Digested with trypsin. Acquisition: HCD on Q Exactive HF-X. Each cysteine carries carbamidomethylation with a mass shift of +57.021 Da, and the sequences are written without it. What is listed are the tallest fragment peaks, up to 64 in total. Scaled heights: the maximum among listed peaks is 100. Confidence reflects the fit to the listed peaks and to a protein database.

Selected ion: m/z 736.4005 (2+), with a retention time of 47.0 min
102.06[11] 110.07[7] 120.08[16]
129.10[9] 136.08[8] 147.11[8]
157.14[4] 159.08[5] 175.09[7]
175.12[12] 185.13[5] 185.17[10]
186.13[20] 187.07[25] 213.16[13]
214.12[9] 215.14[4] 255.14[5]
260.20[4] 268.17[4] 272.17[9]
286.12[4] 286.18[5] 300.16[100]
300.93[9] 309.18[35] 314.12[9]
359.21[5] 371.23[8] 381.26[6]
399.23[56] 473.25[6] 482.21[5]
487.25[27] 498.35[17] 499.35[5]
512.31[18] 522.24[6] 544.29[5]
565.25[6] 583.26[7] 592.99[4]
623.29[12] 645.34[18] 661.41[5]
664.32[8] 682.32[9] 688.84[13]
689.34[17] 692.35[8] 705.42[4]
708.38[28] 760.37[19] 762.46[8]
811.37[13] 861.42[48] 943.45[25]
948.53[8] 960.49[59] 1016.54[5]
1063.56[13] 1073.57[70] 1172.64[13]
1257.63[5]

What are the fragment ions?
y(1) (175.12), y(3) (359.21), y(4) (473.25), y(5) (544.29), y(6) (645.34), y(7) (760.37), y(8) (861.42), y(9) (960.49), y(10) (1073.57), y(11) (1172.64), b(2) (187.07), b(3) (300.16), b(4) (399.23), b(5) (512.31), a(2) (159.08), a(4) (371.23), internal AL-28 (157.14), internal AL (185.13), internal LV-28 (185.17), internal LV (213.16)

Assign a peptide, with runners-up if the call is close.
1. DALVIVTDTANSPR 99%